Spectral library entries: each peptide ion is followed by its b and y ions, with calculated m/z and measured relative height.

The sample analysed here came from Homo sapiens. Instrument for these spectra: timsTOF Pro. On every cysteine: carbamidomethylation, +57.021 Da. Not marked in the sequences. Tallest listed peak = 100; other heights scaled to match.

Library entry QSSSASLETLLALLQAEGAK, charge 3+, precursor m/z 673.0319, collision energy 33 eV
475.251=79.1 [y5+]
548.231=75.6 [b6+]
603.310=55.7 [y6+]
661.315=59.1 [b7+]
716.394=87.0 [y7+]
790.358=51.3 [b8+]
829.478=100.0 [y8+]
891.405=58.3 [b9+]
900.515=79.1 [y9+]
901.499=94.7 [y18++]
1004.490=55.7 [b10+]
1013.599=32.2 [y10+]

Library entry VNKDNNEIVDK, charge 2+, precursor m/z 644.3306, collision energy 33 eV
361.208=57.8 [y3+]
717.378=50.0 [y6+]
814.369=93.0 [b7+]
831.421=48.4 [y7+]
946.448=100.0 [y8+]
1074.543=46.9 [y9+]

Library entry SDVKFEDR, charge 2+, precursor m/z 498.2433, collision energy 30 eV
290.146=40.9 [y2+]
419.188=66.7 [y3+]
566.257=100.0 [y4+]
577.298=72.9 [b5+]
694.352=50.3 [y5+]
908.447=52.8 [y7+]

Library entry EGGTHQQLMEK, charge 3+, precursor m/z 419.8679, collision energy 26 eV
276.155=41.2 [y2+]
407.196=54.9 [y3+]
457.232=73.1 [y7++]
507.755=100.0 [y8++]
520.280=48.9 [y4+]
536.266=63.2 [y9++]
564.777=46.1 [y10++]
610.258=43.4 [b6+]
648.339=41.2 [y5+]
776.397=33.0 [y6+]

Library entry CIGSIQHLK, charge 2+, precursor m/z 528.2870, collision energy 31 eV
397.256=100.0 [y3+]
525.314=76.0 [y4+]
638.398=58.2 [y5+]
725.430=49.3 [y6+]
782.452=78.1 [y7+]
895.536=52.7 [y8+]

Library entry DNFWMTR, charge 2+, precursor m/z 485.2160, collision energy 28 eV
230.077=54.2 [b2+]
276.167=68.0 [y2+]
407.207=69.6 [y3+]
593.286=100.0 [y4+]
740.355=84.5 [y5+]